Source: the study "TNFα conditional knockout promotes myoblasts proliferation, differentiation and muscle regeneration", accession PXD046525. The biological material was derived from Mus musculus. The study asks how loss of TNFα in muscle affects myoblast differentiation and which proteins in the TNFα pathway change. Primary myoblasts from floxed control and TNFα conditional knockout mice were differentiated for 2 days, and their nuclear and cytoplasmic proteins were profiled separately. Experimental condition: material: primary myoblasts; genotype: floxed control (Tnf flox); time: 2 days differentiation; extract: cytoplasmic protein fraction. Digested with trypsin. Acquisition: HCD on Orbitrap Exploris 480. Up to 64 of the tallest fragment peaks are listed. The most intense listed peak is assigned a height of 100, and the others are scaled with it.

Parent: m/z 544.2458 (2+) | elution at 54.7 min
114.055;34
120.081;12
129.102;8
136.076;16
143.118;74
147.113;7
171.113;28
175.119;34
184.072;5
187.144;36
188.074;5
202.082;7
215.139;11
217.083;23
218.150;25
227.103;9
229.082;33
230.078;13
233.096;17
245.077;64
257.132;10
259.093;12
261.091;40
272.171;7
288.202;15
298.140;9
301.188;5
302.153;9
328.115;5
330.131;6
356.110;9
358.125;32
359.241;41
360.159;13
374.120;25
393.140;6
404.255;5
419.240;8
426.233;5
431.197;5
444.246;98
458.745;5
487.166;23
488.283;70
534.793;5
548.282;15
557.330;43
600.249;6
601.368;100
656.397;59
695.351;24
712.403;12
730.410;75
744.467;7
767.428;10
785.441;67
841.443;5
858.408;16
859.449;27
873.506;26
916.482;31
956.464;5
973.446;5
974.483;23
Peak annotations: [(175.119, "y1+ +R"), (272.171, "y2+ +P"), (419.240, "y3+ +F"), (548.282, "y4+ +E"), (695.351, "y5+ +F"), (858.408, "y6+ +Y"), (973.446, "y7+ +D"), (230.078, "b2+ +ND"), (393.140, "b3+ +Y"), (202.082, "a2+"), (120.081, "imm(F)"), (136.076, "imm(Y)")]
Possible identities:
1. NDYFEFPR 90%
Modified residues: none
Chemical formula: C51H66N12O15
Calculated monoisotopic mass: 1086.4771 Da
Precursor mass error: -0.0 ppm
Share of listed intensity explained: 11%
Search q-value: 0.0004
Precursor neutral mass: 1086.477 Da
Termini: one end was not made by the enzyme